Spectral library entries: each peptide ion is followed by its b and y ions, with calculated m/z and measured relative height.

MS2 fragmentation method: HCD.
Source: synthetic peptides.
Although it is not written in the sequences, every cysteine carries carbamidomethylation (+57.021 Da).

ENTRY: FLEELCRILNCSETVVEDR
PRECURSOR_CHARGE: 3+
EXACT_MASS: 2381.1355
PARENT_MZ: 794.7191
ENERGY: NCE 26
MZ;Rel. Int.;Ion
175.119;66;y1
261.160;318;b2
290.146;55;y2
359.690;22;y6²⁺
390.202;99;b3
419.188;99;y3
474.734;99;b7²⁺
518.257;230;y4
519.245;88;b4
531.276;99;b8²⁺
547.743;44;y9²⁺
587.818;33;b9²⁺
604.764;55;y10²⁺
617.325;121;y5
632.329;44;b5
644.840;66;b10²⁺
661.306;33;y11²⁺
718.373;318;y6
724.855;55;b11²⁺
795.899;121;y13²⁺
832.892;22;b13²⁺
847.416;154;y7
875.914;362;y14²⁺
883.416;33;b14²⁺
932.456;274;y15²⁺
932.950;230;b15²⁺
934.448;220;y8
948.461;55;b7
996.977;417;y16²⁺
1061.499;999;y17²⁺
1094.478;121;y9
1118.041;77;y18²⁺
1174.629;154;b9
1208.521;220;y10
1288.672;77;b10
1321.605;33;y11
1448.703;11;b11

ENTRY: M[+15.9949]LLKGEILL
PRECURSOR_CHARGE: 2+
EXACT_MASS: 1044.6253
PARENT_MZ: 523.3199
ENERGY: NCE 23
MZ;Rel. Int.;Ion
132.102;310;y1
245.186;290;y2
261.127;50;b2
374.211;50;b3
401.231;160;b7²⁺
457.773;300;b8²⁺
672.429;30;y6
688.370;120;b6
785.513;90;y7
801.454;999;b7
914.538;460;b8

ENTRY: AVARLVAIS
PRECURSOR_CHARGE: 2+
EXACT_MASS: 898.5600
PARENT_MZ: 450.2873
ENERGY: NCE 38
MZ;Rel. Int.;Ion
106.050;300;y1
171.113;130;b2
219.134;60;y2
242.150;40;b3
398.251;250;b4
511.335;320;b5
610.404;519;b6
681.441;999;b7
729.462;110;y7
794.525;40;b8